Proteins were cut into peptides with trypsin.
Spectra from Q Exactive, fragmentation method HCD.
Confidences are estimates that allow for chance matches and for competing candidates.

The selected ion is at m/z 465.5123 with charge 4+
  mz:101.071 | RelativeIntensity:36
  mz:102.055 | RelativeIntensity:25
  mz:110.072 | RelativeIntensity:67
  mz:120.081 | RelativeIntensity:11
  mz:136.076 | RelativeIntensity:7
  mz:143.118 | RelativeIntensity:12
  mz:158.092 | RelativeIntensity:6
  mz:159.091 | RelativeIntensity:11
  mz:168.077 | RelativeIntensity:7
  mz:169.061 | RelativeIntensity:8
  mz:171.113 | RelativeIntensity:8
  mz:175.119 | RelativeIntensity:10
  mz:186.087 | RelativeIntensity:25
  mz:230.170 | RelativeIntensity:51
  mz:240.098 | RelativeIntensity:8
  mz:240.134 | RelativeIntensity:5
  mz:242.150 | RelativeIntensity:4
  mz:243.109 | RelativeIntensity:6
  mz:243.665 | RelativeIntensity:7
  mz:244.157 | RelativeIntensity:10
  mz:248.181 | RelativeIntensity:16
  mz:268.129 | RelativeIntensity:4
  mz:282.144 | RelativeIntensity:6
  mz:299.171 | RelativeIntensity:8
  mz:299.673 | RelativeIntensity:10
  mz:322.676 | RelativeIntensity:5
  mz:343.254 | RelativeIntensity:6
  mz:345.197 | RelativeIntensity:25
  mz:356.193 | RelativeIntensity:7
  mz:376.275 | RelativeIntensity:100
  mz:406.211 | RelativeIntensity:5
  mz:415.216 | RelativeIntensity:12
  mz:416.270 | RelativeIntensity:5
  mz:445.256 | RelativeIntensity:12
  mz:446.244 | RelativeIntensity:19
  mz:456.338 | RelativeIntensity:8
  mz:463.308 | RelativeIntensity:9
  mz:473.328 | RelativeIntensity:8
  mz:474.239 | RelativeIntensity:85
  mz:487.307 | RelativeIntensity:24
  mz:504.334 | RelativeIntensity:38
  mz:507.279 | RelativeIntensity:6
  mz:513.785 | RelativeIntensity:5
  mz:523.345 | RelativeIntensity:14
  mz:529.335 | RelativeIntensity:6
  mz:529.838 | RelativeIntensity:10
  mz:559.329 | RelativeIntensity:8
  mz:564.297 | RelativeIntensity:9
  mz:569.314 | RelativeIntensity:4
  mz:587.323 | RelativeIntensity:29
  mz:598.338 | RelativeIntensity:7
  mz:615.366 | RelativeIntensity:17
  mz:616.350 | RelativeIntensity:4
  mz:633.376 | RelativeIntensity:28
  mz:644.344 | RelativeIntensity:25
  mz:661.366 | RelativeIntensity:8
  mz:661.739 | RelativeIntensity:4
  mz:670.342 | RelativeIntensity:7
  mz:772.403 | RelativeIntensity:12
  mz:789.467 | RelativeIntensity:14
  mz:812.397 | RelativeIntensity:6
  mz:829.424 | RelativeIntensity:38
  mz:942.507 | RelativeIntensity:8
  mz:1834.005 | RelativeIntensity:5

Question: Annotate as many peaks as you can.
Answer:
m/z 101.07: Imm-Q
m/z 102.06: Imm-E
m/z 143.12: internal LG-CO
m/z 158.09: internal GQ-CO
m/z 171.11: internal LG
m/z 186.09: internal GQ
m/z 230.17: cleaved tag
m/z 242.15: internal LQ
m/z 243.11: internal GQG
m/z 244.16: y2-NH3++
m/z 299.17: internal LGQ
m/z 345.20: b1+
m/z 356.19: internal LGQG
m/z 376.28: y1+
m/z 446.24: a2+
m/z 474.24: b2+
m/z 487.31: y2-NH3+
m/z 504.33: y2+
m/z 559.33: a3+
m/z 569.31: b3-H2O+
m/z 587.32: b3+
m/z 615.37: y3-H2O+
m/z 616.35: y3-NH3+
m/z 633.38: y3+
m/z 644.34: b4+
m/z 772.40: b5+
m/z 789.47: y5+
m/z 812.40: b6-NH3+
m/z 829.42: b6+
m/z 942.51: b7+

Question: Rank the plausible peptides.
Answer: (+229.16)-DELGQGLQGVEQK(+229.16)
Match confidence: secure